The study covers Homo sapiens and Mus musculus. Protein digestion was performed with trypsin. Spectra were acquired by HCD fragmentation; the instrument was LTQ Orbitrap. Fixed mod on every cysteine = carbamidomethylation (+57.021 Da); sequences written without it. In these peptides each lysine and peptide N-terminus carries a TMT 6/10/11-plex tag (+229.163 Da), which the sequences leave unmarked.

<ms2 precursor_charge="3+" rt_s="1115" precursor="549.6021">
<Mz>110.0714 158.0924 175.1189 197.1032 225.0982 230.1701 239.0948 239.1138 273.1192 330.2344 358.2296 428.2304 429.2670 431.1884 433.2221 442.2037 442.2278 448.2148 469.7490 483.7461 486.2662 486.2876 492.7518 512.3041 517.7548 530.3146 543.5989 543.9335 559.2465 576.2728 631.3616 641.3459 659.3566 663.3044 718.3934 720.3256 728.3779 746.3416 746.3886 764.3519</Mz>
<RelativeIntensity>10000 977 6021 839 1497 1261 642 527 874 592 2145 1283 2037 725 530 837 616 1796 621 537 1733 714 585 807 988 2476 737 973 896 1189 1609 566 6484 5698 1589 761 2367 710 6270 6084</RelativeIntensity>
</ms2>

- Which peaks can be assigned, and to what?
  {"175.1189": "y1", "448.2148": "y4", "576.2728": "y5", "663.3044": "y6", "764.3519": "y7", "559.2465": "y10(2+)", "358.2296": "b1", "429.2670": "b2", "530.3146": "b3", "659.3566": "b4", "746.3886": "b5", "442.2278": "b6(2+)", "492.7518": "b7(2+)", "158.0924": "y1-NH3", "273.1192": "y2-NH3", "431.1884": "y4-NH3", "746.3416": "y7-H2O", "442.2037": "y8-H2O(2+)", "512.3041": "b3-H2O", "641.3459": "b4-H2O", "728.3779": "b5-H2O", "433.2221": "b6-H2O(2+)", "483.7461": "b7-H2O(2+)", "330.2344": "a1", "631.3616": "a4", "718.3934": "a5", "543.5989": "precursor-H2O(3+)", "197.1032": "internal-SH-CO", "225.0982": "internal-SH", "239.1138": "internal-HT", "110.0714": "immonium H", "230.1701": "cleaved tag", "543.9335": "precursor-H2O(3+) iso1"}

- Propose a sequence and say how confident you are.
  - QATESHTSQGTDR (secure)

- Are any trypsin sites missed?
  No, none.